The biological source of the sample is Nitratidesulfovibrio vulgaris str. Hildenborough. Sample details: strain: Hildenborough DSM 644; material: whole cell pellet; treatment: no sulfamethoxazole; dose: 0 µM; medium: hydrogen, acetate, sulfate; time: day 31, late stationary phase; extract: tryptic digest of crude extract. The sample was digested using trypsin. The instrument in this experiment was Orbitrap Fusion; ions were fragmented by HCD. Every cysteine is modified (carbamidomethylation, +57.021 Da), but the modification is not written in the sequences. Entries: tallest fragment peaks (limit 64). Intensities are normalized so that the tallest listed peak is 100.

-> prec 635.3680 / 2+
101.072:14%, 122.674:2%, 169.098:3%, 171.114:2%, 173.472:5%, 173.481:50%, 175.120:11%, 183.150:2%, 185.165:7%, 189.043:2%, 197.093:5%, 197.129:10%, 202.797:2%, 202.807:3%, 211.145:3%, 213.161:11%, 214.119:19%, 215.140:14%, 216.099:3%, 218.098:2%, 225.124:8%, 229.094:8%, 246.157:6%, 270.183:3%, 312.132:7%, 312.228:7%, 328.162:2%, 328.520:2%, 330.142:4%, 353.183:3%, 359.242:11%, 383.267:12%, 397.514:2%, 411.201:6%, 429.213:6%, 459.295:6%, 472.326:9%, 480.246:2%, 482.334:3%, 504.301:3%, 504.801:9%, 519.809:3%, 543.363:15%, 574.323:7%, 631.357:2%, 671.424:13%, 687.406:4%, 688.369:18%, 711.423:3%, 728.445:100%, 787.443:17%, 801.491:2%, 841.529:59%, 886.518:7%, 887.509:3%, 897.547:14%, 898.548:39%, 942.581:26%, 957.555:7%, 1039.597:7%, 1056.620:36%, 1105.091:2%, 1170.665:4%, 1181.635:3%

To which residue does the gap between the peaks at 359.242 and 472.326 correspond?
Subtraction gives 113.084, which matches the residue mass of leucine or isoleucine (L/I) (113.084).

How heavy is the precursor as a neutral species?
1268.721 Da, obtained as 2 × (m/z − 1.00728).

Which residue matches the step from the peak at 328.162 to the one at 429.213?
The peaks are 101.051 apart, matching threonine (T) with residue mass 101.048.

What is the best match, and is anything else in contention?
VNNTLGQALLAR (confidence 99%)

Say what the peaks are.
728.45 -> y7 | 841.53 -> y8 | 1056.62 -> y10 | 942.58 -> y9 | 214.12 -> b2 | 543.36 -> y5 | 101.07 -> immonium Q | 215.14 -> internal TL | 671.42 -> y6 | 175.12 -> y1 | 359.24 -> y3 | 197.13 -> internal TL-H2O | 472.33 -> y4 | 229.09 -> internal NN | 1039.60 -> y10-NH3 | 312.13 -> internal NNT-H2O | 246.16 -> y2 | 429.21 -> b4 | 411.20 -> b4-H2O | 197.09 -> b2-NH3 | 1170.67 -> y11 | 330.14 -> internal NNT | 216.10 -> internal NT | 711.42 -> y7-NH3 | 519.81 -> y10-H2O++ | 328.16 -> b3 | 171.11 -> internal LG

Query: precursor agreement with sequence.
Since the calculated m/z is 635.3673, the error works out to +1.1 ppm.

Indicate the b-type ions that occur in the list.
b2, b3 and b4.

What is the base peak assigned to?
The m/z 728.445 peak is y7, meaning the last 7 residues (GQALLAR), charge 1+.

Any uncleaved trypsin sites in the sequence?
None were missed.